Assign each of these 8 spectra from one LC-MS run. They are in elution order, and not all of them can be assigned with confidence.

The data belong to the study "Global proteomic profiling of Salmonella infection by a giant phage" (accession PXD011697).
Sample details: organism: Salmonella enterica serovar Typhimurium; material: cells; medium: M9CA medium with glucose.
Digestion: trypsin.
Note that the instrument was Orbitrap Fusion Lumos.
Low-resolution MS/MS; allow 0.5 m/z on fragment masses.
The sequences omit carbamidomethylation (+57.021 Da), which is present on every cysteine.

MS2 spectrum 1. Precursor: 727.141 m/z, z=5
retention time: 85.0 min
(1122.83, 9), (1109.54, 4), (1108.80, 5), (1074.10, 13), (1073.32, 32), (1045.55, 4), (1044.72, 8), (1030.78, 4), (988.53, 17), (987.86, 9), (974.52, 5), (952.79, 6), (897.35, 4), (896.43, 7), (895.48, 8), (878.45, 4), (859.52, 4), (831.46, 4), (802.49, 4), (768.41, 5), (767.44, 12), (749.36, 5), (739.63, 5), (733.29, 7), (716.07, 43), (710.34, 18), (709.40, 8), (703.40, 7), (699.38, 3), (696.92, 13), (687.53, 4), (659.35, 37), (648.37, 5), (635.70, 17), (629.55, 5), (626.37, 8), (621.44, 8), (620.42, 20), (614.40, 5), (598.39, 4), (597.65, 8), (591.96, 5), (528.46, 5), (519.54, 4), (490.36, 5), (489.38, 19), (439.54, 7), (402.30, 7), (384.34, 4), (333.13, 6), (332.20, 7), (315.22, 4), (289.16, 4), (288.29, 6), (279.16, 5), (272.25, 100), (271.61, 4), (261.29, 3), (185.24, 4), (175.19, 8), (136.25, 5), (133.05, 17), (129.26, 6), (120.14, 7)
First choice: VRDEFETFFHRPQTLALGVCN(deam)GCQM(ox)MSNLR picked at isotope +1
How sure: about even
Other possibilities: VRDEFETFFHRPQ(deam)TLALGVCNGCQM(ox)MSNLR picked at isotope +1 (less likely); VRDEFETFFHRPQTLALGVCNGCQ(deam)M(ox)MSNLR picked at isotope +1 (less likely)
Marked peaks (first sequence):
(1122.83, 9) [b19++], (1109.54, 4) [n/a], (1108.80, 5) [n/a], (1074.10, 13) [n/a], (1073.32, 32) [b18++], (1045.55, 4) [n/a], (1044.72, 8) [n/a], (1030.78, 4) [n/a], (988.53, 17) [n/a], (987.86, 9) [b16++], (974.52, 5) [n/a], (952.79, 6) [n/a], (897.35, 4) [n/a], (896.43, 7) [n/a], (895.48, 8) [y7+], (878.45, 4) [y7-NH3+], (859.52, 4) [n/a], (831.46, 4) [n/a], (802.49, 4) [n/a], (768.41, 5) [y6+ isotope], (767.44, 12) [y6+], (749.36, 5) [y6-H2O+], (739.63, 5) [n/a], (733.29, 7) [n/a], (716.07, 43) [b18+++], (710.34, 18) [n/a], (709.40, 8) [n/a], (703.40, 7) [n/a], (699.38, 3) [n/a], (696.92, 13) [b17+++], (687.53, 4) [n/a], (659.35, 37) [b16+++], (648.37, 5) [n/a], (635.70, 17) [b15+++], (629.55, 5) [n/a], (626.37, 8) [n/a], (621.44, 8) [y5+ isotope], (620.42, 20) [y5+], (614.40, 5) [y10++], (598.39, 4) [n/a], (597.65, 8) [n/a], (591.96, 5) [n/a], (528.46, 5) [n/a], (519.54, 4) [n/a], (490.36, 5) [y4+ isotope], (489.38, 19) [y4+], (439.54, 7) [n/a], (402.30, 7) [y3+], (384.34, 4) [n/a], (333.13, 6) [n/a], (332.20, 7) [n/a], (315.22, 4) [n/a], (289.16, 4) [n/a], (288.29, 6) [y2+], (279.16, 5) [n/a], (272.25, 100) [n/a], (271.61, 4) [n/a], (261.29, 3) [n/a], (185.24, 4) [n/a], (175.19, 8) [y1+], (136.25, 5) [n/a], (133.05, 17) [n/a], (129.26, 6) [n/a], (120.14, 7) [imm F]

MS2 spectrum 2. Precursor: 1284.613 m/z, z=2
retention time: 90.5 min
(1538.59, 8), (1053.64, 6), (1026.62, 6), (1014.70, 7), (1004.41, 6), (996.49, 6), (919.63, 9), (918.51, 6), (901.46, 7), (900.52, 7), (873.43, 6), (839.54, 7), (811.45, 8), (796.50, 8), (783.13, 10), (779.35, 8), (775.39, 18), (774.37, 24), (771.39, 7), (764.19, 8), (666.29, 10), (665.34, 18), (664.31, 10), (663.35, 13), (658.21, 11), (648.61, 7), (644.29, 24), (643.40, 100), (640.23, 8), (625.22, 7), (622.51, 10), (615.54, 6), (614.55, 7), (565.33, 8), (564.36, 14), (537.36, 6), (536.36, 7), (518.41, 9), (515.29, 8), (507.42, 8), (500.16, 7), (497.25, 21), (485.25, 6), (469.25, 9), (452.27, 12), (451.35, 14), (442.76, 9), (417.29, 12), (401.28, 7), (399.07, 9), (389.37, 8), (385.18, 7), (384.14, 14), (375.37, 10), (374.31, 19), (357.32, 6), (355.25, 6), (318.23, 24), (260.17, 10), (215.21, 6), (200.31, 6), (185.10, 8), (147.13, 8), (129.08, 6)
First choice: TTDVTGTIELPEGVEMVMPGDNIK with a sodium ion in place of a proton (+21.982 Da) (unlocalised)
How sure: about even
Marked peaks:
(1538.59, 8) [n/a], (1053.64, 6) [n/a], (1026.62, 6) [n/a], (1014.70, 7) [n/a], (1004.41, 6) [y9+], (996.49, 6) [n/a], (919.63, 9) [n/a], (918.51, 6) [b9+], (901.46, 7) [n/a], (900.52, 7) [b9-H2O+], (873.43, 6) [y8+], (839.54, 7) [n/a], (811.45, 8) [n/a], (796.50, 8) [n/a], (783.13, 10) [n/a], (779.35, 8) [n/a], (775.39, 18) [n/a], (774.37, 24) [y7+], (771.39, 7) [b8-H2O+], (764.19, 8) [n/a], (666.29, 10) [n/a], (665.34, 18) [n/a], (664.31, 10) [n/a], (663.35, 13) [n/a], (658.21, 11) [n/a], (648.61, 7) [n/a], (644.29, 24) [y6+ isotope], (643.40, 100) [y6+], (640.23, 8) [n/a], (625.22, 7) [n/a], (622.51, 10) [n/a], (615.54, 6) [n/a], (614.55, 7) [n/a], (565.33, 8) [n/a], (564.36, 14) [n/a], (537.36, 6) [n/a], (536.36, 7) [n/a], (518.41, 9) [b5+], (515.29, 8) [n/a], (507.42, 8) [n/a], (500.16, 7) [b5-H2O+], (497.25, 21) [n/a], (485.25, 6) [n/a], (469.25, 9) [n/a], (452.27, 12) [n/a], (451.35, 14) [n/a], (442.76, 9) [n/a], (417.29, 12) [b4+], (401.28, 7) [n/a], (399.07, 9) [n/a], (389.37, 8) [a4+], (385.18, 7) [n/a], (384.14, 14) [n/a], (375.37, 10) [n/a], (374.31, 19) [y3+], (357.32, 6) [y3-NH3+], (355.25, 6) [n/a], (318.23, 24) [b3+], (260.17, 10) [y2+], (215.21, 6) [n/a], (200.31, 6) [n/a], (185.10, 8) [b2-H2O+], (147.13, 8) [y1+], (129.08, 6) [y1-H2O+]

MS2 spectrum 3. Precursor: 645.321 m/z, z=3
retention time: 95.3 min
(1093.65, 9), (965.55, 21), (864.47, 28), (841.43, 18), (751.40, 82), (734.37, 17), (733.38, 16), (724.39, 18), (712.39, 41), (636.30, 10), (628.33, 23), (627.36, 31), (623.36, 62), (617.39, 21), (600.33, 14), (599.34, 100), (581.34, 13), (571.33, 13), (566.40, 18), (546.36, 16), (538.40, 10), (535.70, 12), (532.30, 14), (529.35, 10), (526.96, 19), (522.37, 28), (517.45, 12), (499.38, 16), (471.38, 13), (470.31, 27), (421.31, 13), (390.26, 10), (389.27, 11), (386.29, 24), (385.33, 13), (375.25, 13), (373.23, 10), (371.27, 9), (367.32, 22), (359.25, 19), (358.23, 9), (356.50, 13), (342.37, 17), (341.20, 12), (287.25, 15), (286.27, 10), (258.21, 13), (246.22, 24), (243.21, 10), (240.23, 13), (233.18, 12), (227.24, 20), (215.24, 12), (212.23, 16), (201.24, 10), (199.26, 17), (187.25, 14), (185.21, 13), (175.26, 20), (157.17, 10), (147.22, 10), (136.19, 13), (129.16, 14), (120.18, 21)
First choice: (+26)-LSDQEIEQTLQTFEAR
How sure: highly likely
Theoretical neutral mass: 1932.9429 Da
Matched intensity: 53%
Cleavages seen: 14 of 15
Marked peaks:
(1093.65, 9) [y9+], (965.55, 21) [y8+], (864.47, 28) [y7+], (841.43, 18) [b7+], (751.40, 82) [y6+], (734.37, 17) [y6-NH3+], (733.38, 16) [n/a], (724.39, 18) [n/a], (712.39, 41) [b6+], (636.30, 10) [n/a], (628.33, 23) [n/a], (627.36, 31) [n/a], (623.36, 62) [y5+], (617.39, 21) [n/a], (600.33, 14) [b5+ isotope], (599.34, 100) [b5+], (581.34, 13) [b5-H2O+], (571.33, 13) [a5+], (566.40, 18) [n/a], (546.36, 16) [n/a], (538.40, 10) [n/a], (535.70, 12) [n/a], (532.30, 14) [n/a], (529.35, 10) [n/a], (526.96, 19) [b9-H2O++], (522.37, 28) [y4+], (517.45, 12) [n/a], (499.38, 16) [n/a], (471.38, 13) [n/a], (470.31, 27) [b4+], (421.31, 13) [n/a], (390.26, 10) [n/a], (389.27, 11) [n/a], (386.29, 24) [n/a], (385.33, 13) [n/a], (375.25, 13) [y3+], (373.23, 10) [n/a], (371.27, 9) [n/a], (367.32, 22) [n/a], (359.25, 19) [n/a], (358.23, 9) [y3-NH3+], (356.50, 13) [n/a], (342.37, 17) [b3+], (341.20, 12) [n/a], (287.25, 15) [n/a], (286.27, 10) [n/a], (258.21, 13) [n/a], (246.22, 24) [y2+], (243.21, 10) [n/a], (240.23, 13) [n/a], (233.18, 12) [n/a], (227.24, 20) [b2+], (215.24, 12) [n/a], (212.23, 16) [n/a], (201.24, 10) [n/a], (199.26, 17) [a2+], (187.25, 14) [n/a], (185.21, 13) [n/a], (175.26, 20) [y1+], (157.17, 10) [y1-H2O+], (147.22, 10) [n/a], (136.19, 13) [n/a], (129.16, 14) [n/a], (120.18, 21) [imm F]

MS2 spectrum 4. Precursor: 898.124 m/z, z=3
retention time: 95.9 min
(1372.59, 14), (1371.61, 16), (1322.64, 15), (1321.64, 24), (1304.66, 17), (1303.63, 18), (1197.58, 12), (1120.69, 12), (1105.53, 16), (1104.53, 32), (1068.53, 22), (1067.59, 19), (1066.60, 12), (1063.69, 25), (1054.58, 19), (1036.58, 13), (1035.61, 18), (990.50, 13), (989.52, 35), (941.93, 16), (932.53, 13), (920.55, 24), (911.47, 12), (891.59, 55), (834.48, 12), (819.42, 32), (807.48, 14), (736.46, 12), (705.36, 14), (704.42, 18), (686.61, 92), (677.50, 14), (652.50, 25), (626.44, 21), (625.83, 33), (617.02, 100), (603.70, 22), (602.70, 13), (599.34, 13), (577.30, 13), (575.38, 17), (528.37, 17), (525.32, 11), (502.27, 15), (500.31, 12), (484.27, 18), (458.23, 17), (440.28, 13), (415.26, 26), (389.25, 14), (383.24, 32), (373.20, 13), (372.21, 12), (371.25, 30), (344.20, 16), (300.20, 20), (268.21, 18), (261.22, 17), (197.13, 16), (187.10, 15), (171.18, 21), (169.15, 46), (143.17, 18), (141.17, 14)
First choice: (+26)-LGFAIAHALDNTAPAVDGIDSDLQNK
How sure: highly likely
Theoretical neutral mass: 2691.3504 Da
Matched intensity: 53%
Cleavages seen: 20 of 25
Marked peaks:
(1372.59, 14) [y13+ isotope], (1371.61, 16) [y13+], (1322.64, 15) [b13+ isotope], (1321.64, 24) [b13+], (1304.66, 17) [n/a], (1303.63, 18) [n/a], (1197.58, 12) [n/a], (1120.69, 12) [n/a], (1105.53, 16) [y10+ isotope], (1104.53, 32) [y10+], (1068.53, 22) [n/a], (1067.59, 19) [n/a], (1066.60, 12) [n/a], (1063.69, 25) [n/a], (1054.58, 19) [n/a], (1036.58, 13) [b10+ isotope], (1035.61, 18) [b10+], (990.50, 13) [y9+ isotope], (989.52, 35) [y9+], (941.93, 16) [n/a], (932.53, 13) [y8+], (920.55, 24) [b9+], (911.47, 12) [n/a], (891.59, 55) [n/a], (834.48, 12) [n/a], (819.42, 32) [y7+], (807.48, 14) [b8+], (736.46, 12) [b7+], (705.36, 14) [n/a], (704.42, 18) [y6+], (686.61, 92) [y13++], (677.50, 14) [y13-H2O++], (652.50, 25) [b13-H2O++], (626.44, 21) [n/a], (625.83, 33) [b12++], (617.02, 100) [n/a], (603.70, 22) [n/a], (602.70, 13) [n/a], (599.34, 13) [b6+], (577.30, 13) [n/a], (575.38, 17) [b11++], (528.37, 17) [b5+], (525.32, 11) [n/a], (502.27, 15) [y4+], (500.31, 12) [a5+], (484.27, 18) [y4-H2O+], (458.23, 17) [n/a], (440.28, 13) [n/a], (415.26, 26) [b4+], (389.25, 14) [y3+], (383.24, 32) [n/a], (373.20, 13) [n/a], (372.21, 12) [n/a], (371.25, 30) [y3-H2O+], (344.20, 16) [b3+], (300.20, 20) [n/a], (268.21, 18) [n/a], (261.22, 17) [y2+], (197.13, 16) [b2+], (187.10, 15) [n/a], (171.18, 21) [n/a], (169.15, 46) [a2+], (143.17, 18) [n/a], (141.17, 14) [n/a]

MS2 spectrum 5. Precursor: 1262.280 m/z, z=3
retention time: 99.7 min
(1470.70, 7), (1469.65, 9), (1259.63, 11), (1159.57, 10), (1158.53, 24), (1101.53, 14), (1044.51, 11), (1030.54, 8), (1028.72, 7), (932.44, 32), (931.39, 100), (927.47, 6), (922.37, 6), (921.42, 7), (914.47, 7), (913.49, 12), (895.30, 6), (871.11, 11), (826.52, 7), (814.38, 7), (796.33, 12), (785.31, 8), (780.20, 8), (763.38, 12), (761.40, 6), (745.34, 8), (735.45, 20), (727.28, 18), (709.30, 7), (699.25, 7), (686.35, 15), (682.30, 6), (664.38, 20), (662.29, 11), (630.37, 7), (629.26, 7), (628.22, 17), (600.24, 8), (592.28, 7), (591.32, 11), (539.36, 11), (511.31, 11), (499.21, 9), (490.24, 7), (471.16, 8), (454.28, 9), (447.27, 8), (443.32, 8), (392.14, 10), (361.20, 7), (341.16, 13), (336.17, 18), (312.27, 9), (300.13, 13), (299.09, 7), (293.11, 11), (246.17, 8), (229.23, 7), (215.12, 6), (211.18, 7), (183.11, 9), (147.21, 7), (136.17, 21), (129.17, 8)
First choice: DGYYEVSVDKTN(deam)GEVTLAGGATSPLTGGLPATATEDVK
How sure: about even
Marked peaks:
(1470.70, 7) [y15+ isotope], (1469.65, 9) [y15+], (1259.63, 11) [y13+], (1159.57, 10) [n/a], (1158.53, 24) [y12+ or b23++], (1101.53, 14) [y11+], (1044.51, 11) [y10+], (1030.54, 8) [n/a], (1028.72, 7) [n/a], (932.44, 32) [y9+ isotope], (931.39, 100) [y9+], (927.47, 6) [n/a], (922.37, 6) [n/a], (921.42, 7) [n/a], (914.47, 7) [n/a], (913.49, 12) [n/a], (895.30, 6) [b8-H2O+], (871.11, 11) [n/a], (826.52, 7) [n/a], (814.38, 7) [b7+], (796.33, 12) [b7-H2O+], (785.31, 8) [n/a], (780.20, 8) [n/a], (763.38, 12) [y7+], (761.40, 6) [n/a], (745.34, 8) [y7-H2O+], (735.45, 20) [y15++], (727.28, 18) [b6+], (709.30, 7) [b6-H2O+], (699.25, 7) [a6+], (686.35, 15) [n/a], (682.30, 6) [n/a], (664.38, 20) [n/a], (662.29, 11) [y6+], (630.37, 7) [y13++], (629.26, 7) [n/a], (628.22, 17) [b5+], (600.24, 8) [a5+], (592.28, 7) [n/a], (591.32, 11) [y5+], (539.36, 11) [n/a], (511.31, 11) [n/a], (499.21, 9) [b4+], (490.24, 7) [y4+], (471.16, 8) [a4+], (454.28, 9) [n/a], (447.27, 8) [n/a], (443.32, 8) [n/a], (392.14, 10) [n/a], (361.20, 7) [y3+], (341.16, 13) [n/a], (336.17, 18) [b3+], (312.27, 9) [n/a], (300.13, 13) [n/a], (299.09, 7) [n/a], (293.11, 11) [n/a], (246.17, 8) [y2+], (229.23, 7) [y2-NH3+], (215.12, 6) [n/a], (211.18, 7) [n/a], (183.11, 9) [n/a], (147.21, 7) [y1+], (136.17, 21) [imm Y], (129.17, 8) [y1-H2O+]

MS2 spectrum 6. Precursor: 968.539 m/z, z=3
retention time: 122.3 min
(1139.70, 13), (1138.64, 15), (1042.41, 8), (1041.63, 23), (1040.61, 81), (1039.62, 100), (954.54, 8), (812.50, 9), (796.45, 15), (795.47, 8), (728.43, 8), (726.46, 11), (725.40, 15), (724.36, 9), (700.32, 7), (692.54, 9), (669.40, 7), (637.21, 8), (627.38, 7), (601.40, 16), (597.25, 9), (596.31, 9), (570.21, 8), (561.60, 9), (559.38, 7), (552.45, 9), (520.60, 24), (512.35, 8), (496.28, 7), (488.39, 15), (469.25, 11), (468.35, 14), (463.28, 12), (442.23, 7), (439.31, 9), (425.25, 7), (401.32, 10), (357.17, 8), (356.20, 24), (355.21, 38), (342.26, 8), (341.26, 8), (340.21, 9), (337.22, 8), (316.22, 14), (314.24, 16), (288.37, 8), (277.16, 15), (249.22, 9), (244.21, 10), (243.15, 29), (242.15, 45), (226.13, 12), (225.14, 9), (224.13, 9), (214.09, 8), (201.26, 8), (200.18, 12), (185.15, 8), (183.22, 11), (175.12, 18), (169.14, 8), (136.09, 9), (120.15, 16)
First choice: (carb)-AQILQQAGTSVLAQANQVPQNVLSLLR
How sure: highly likely
Theoretical neutral mass: 2902.5989 Da
Matched intensity: 36%
Cleavages seen: 11 of 26
Marked peaks:
(1139.70, 13) [y10+ isotope], (1138.64, 15) [y10+], (1042.41, 8) [n/a], (1041.63, 23) [n/a], (1040.61, 81) [y9+ isotope], (1039.62, 100) [y9+], (954.54, 8) [b9+], (812.50, 9) [n/a], (796.45, 15) [b7+], (795.47, 8) [n/a], (728.43, 8) [n/a], (726.46, 11) [n/a], (725.40, 15) [b6+], (724.36, 9) [n/a], (700.32, 7) [n/a], (692.54, 9) [n/a], (669.40, 7) [n/a], (637.21, 8) [n/a], (627.38, 7) [b12++], (601.40, 16) [y5+], (597.25, 9) [b5+], (596.31, 9) [n/a], (570.21, 8) [n/a], (561.60, 9) [n/a], (559.38, 7) [n/a], (552.45, 9) [n/a], (520.60, 24) [n/a], (512.35, 8) [n/a], (496.28, 7) [n/a], (488.39, 15) [y4+], (469.25, 11) [n/a], (468.35, 14) [n/a], (463.28, 12) [n/a], (442.23, 7) [n/a], (439.31, 9) [n/a], (425.25, 7) [n/a], (401.32, 10) [y3+], (357.17, 8) [n/a], (356.20, 24) [n/a], (355.21, 38) [n/a], (342.26, 8) [n/a], (341.26, 8) [n/a], (340.21, 9) [n/a], (337.22, 8) [n/a], (316.22, 14) [n/a], (314.24, 16) [n/a], (288.37, 8) [n/a], (277.16, 15) [n/a], (249.22, 9) [n/a], (244.21, 10) [n/a], (243.15, 29) [n/a], (242.15, 45) [n/a], (226.13, 12) [b2-NH3+], (225.14, 9) [n/a], (224.13, 9) [n/a], (214.09, 8) [n/a], (201.26, 8) [n/a], (200.18, 12) [n/a], (185.15, 8) [n/a], (183.22, 11) [n/a], (175.12, 18) [y1+], (169.14, 8) [n/a], (136.09, 9) [n/a], (120.15, 16) [n/a]

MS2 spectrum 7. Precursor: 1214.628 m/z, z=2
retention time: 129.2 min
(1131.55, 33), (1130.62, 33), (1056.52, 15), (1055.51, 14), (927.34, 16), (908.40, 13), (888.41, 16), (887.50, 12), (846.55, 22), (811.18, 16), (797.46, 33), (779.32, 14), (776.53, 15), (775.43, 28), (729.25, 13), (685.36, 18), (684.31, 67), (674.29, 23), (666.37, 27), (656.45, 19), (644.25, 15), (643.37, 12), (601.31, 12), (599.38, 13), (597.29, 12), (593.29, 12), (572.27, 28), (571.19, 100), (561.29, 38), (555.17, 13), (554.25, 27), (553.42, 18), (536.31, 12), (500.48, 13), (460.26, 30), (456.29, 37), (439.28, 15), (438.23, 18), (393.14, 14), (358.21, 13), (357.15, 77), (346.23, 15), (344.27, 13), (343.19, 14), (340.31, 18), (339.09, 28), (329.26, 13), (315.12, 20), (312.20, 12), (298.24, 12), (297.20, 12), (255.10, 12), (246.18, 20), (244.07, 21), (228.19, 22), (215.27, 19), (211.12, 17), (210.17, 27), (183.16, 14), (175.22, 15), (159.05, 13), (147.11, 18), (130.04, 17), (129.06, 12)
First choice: (carb)-ANEVDLLEEELGNLATLTDVVK
How sure: less likely
Marked peaks:
(1131.55, 33) [n/a], (1130.62, 33) [y11+], (1056.52, 15) [b9+], (1055.51, 14) [n/a], (927.34, 16) [b8+], (908.40, 13) [n/a], (888.41, 16) [n/a], (887.50, 12) [n/a], (846.55, 22) [y8+], (811.18, 16) [n/a], (797.46, 33) [n/a], (779.32, 14) [n/a], (776.53, 15) [y7+ isotope], (775.43, 28) [y7+], (729.25, 13) [n/a], (685.36, 18) [n/a], (684.31, 67) [n/a], (674.29, 23) [y6+], (666.37, 27) [n/a], (656.45, 19) [n/a], (644.25, 15) [n/a], (643.37, 12) [n/a], (601.31, 12) [n/a], (599.38, 13) [n/a], (597.29, 12) [n/a], (593.29, 12) [n/a], (572.27, 28) [b5+], (571.19, 100) [n/a], (561.29, 38) [y5+], (555.17, 13) [n/a], (554.25, 27) [b5-H2O+], (553.42, 18) [n/a], (536.31, 12) [n/a], (500.48, 13) [n/a], (460.26, 30) [y4+], (456.29, 37) [n/a], (439.28, 15) [n/a], (438.23, 18) [n/a], (393.14, 14) [n/a], (358.21, 13) [n/a], (357.15, 77) [n/a], (346.23, 15) [n/a], (344.27, 13) [n/a], (343.19, 14) [n/a], (340.31, 18) [n/a], (339.09, 28) [n/a], (329.26, 13) [n/a], (315.12, 20) [n/a], (312.20, 12) [n/a], (298.24, 12) [n/a], (297.20, 12) [n/a], (255.10, 12) [n/a], (246.18, 20) [y2+], (244.07, 21) [n/a], (228.19, 22) [y2-H2O+], (215.27, 19) [n/a], (211.12, 17) [n/a], (210.17, 27) [n/a], (183.16, 14) [n/a], (175.22, 15) [n/a], (159.05, 13) [n/a], (147.11, 18) [y1+], (130.04, 17) [y1-NH3+], (129.06, 12) [y1-H2O+]

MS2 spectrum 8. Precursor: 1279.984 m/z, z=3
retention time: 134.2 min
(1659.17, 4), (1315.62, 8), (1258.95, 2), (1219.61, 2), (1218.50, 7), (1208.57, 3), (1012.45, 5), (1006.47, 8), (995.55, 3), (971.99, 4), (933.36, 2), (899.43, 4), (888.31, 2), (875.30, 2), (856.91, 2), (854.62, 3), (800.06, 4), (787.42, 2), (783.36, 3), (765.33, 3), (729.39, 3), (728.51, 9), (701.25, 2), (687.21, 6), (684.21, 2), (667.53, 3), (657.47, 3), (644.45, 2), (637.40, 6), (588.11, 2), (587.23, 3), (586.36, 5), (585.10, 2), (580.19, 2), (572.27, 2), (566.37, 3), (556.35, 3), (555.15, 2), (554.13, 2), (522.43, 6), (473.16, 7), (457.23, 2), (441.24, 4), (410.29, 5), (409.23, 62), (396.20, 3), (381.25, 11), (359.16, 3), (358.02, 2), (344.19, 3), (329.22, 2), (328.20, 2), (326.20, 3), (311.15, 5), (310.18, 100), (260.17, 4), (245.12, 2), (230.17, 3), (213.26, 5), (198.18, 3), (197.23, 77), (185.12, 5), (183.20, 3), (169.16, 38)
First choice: (+26)-AVIVLDENDNVIFSQLVDEITHEPDYDAALNVLK
How sure: highly likely
Theoretical neutral mass: 3836.9360 Da
Matched intensity: 75%
Cleavages seen: 16 of 33
Marked peaks:
(1659.17, 4) [n/a], (1315.62, 8) [y23++], (1258.95, 2) [n/a], (1219.61, 2) [y11+ isotope], (1218.50, 7) [y11+], (1208.57, 3) [b11+], (1012.45, 5) [n/a], (1006.47, 8) [y9+], (995.55, 3) [b9+], (971.99, 4) [y17++], (933.36, 2) [n/a], (899.43, 4) [n/a], (888.31, 2) [n/a], (875.30, 2) [n/a], (856.91, 2) [n/a], (854.62, 3) [n/a], (800.06, 4) [n/a], (787.42, 2) [n/a], (783.36, 3) [n/a], (765.33, 3) [n/a], (729.39, 3) [y7+ isotope], (728.51, 9) [y7+], (701.25, 2) [n/a], (687.21, 6) [n/a], (684.21, 2) [n/a], (667.53, 3) [n/a], (657.47, 3) [y6+], (644.45, 2) [n/a], (637.40, 6) [b6+], (588.11, 2) [n/a], (587.23, 3) [n/a], (586.36, 5) [y5+], (585.10, 2) [n/a], (580.19, 2) [n/a], (572.27, 2) [n/a], (566.37, 3) [n/a], (556.35, 3) [n/a], (555.15, 2) [n/a], (554.13, 2) [n/a], (522.43, 6) [b5+], (473.16, 7) [y4+], (457.23, 2) [n/a], (441.24, 4) [n/a], (410.29, 5) [b4+ isotope], (409.23, 62) [b4+], (396.20, 3) [n/a], (381.25, 11) [a4+], (359.16, 3) [y3+], (358.02, 2) [n/a], (344.19, 3) [n/a], (329.22, 2) [y6++], (328.20, 2) [n/a], (326.20, 3) [n/a], (311.15, 5) [n/a], (310.18, 100) [b3+], (260.17, 4) [y2+], (245.12, 2) [n/a], (230.17, 3) [n/a], (213.26, 5) [n/a], (198.18, 3) [n/a], (197.23, 77) [b2+], (185.12, 5) [n/a], (183.20, 3) [n/a], (169.16, 38) [a2+]